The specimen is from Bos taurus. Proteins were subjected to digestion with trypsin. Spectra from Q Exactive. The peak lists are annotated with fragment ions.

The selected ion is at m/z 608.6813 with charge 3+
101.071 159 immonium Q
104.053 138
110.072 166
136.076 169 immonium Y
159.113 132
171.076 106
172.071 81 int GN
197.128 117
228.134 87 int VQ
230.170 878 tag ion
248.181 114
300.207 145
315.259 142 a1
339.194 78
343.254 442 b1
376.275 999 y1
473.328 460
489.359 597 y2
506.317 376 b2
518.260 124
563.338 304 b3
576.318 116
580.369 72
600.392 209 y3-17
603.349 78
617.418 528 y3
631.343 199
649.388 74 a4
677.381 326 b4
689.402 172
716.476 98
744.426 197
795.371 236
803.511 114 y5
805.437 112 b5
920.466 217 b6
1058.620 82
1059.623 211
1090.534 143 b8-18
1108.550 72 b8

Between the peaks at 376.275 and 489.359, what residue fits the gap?
The spacing of 113.084 matches leucine or isoleucine (L/I), whose residue mass is 113.084.

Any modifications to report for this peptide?
Yes: a TMT 6/10/11-plex tag on the N-terminus and a TMT 6/10/11-plex tag on K12.

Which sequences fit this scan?
(tmt)-IYGNQDTSVQLK(tmt) (prob. 99%)

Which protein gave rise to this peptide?
Inter-alpha-trypsin inhibitor heavy chain 2 (ITIH2, A0AAA9RW75), residues 549 to 560.